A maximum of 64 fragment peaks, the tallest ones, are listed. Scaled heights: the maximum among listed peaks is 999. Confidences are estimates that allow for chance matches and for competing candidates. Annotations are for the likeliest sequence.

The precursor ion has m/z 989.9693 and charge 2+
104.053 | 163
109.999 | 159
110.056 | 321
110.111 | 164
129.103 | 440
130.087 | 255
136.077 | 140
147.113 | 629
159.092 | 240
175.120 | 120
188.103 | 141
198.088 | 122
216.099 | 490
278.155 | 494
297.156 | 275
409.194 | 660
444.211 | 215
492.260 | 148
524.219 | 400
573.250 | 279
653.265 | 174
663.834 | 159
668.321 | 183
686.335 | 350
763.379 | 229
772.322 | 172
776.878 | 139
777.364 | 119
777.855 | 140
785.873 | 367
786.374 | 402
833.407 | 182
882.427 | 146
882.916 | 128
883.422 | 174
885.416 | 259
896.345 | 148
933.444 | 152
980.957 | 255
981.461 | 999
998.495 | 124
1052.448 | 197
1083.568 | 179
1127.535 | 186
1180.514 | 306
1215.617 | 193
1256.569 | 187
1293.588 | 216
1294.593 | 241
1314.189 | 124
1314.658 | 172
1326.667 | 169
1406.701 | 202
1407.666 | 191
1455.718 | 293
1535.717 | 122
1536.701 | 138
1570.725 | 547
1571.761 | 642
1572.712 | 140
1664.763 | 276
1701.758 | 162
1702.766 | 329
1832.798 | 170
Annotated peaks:
104.05 → immonium M
129.10 → y1-H2O
130.09 → y1-NH3
147.11 → y1
188.10 → a2
198.09 → b2-H2O
216.10 → b2
278.16 → y2
297.16 → b3-H2O
409.19 → y3
444.21 → b4
524.22 → y4
573.25 → b5
653.27 → y5
663.83 → b11²⁺
668.32 → b6-H2O
686.34 → b6
776.88 → b13-H2O²⁺
777.36 → b13-NH3²⁺
785.87 → b13²⁺
786.37 → b13²⁺ iso1
882.43 → y14²⁺
896.35 → y7
980.96 → prec-H2O²⁺
981.46 → prec-NH3²⁺
1052.45 → y8
1083.57 → b9
1180.51 → y9
1293.59 → y10
1294.59 → y10 iso1
1326.67 → b11
1406.70 → y11
1455.72 → b12
1535.72 → y12
1570.73 → b13
1664.76 → y13
1701.76 → b14
1702.77 → b14 iso1
1832.80 → b15
Plausible peptides:
1. NTVEELIQRNEEDMMK, confident, 99%
Modified residues: none
Calculated mass: 1977.9136 Da
Error: +5.3 ppm
Bond coverage: 13 of 15
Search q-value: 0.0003
Protein: DNA-directed RNA polymerase subunit alpha (rpoA, A0A1M6GAI9)
Position in protein: 272-287
Measured neutral mass: 1977.924 Da
Cleavage: one end was not made by the enzyme

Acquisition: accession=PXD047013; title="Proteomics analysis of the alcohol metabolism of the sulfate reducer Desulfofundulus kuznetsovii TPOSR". The sample was obtained from Desulfofundulus sp. TPOSR. Experimental condition: strain: TPOSR (DSM 110707); genome: GCF_011393055.1; material: cells; treatment: lactate (20 mM) as electron donor; time: mid-exponential phase. Peptides were produced with trypsin as the protease. Run on Orbitrap Exploris 480, fragmented with HCD.